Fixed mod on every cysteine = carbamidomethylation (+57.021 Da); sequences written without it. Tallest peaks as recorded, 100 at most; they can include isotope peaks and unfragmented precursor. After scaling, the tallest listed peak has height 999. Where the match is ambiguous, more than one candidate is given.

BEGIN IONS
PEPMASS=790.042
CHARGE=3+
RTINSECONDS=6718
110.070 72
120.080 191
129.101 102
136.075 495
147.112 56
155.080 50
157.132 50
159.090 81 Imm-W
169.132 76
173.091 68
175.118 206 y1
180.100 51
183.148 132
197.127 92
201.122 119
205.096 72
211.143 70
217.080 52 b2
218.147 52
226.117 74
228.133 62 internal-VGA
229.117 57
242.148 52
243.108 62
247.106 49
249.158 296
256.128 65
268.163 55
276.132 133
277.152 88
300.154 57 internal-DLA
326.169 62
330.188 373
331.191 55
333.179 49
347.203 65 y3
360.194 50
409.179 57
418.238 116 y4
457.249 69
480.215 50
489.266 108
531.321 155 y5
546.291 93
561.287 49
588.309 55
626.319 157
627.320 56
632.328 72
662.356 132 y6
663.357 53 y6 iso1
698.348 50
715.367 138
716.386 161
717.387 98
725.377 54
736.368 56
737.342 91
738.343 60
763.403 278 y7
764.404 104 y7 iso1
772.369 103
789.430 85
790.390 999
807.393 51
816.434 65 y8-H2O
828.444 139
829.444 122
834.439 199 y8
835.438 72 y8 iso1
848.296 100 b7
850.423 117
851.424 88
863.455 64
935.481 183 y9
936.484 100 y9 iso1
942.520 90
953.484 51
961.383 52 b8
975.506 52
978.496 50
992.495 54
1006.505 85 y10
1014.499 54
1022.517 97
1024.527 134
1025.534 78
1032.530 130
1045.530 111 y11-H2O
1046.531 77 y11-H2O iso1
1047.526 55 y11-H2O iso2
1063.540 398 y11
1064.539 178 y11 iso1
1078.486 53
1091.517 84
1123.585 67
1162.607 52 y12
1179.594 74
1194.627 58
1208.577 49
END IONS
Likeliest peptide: TDNDTWDLASSVGATATMIATAR, very strong, 99%
Modified residues: none | Molecular formula: C98H158N28O38S | Share of listed intensity explained: 29% | Protein: Putative S-adenosyl-L-methionine-dependent methyltransferase Rv3399 (Rv3399, P9WFH1) | Location: 46-68 | Taxon: Mycobacterium tuberculosis | Precursor neutral mass: 2367.104 Da

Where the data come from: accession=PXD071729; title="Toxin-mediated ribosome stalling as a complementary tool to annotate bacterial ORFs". This one is from Mycobacterium tuberculosis H37Rv. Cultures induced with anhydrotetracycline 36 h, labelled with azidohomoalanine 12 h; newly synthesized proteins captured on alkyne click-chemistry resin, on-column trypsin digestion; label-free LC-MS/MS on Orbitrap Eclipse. Peptides were produced with trypsin as the protease. Acquisition instrument: Orbitrap Eclipse.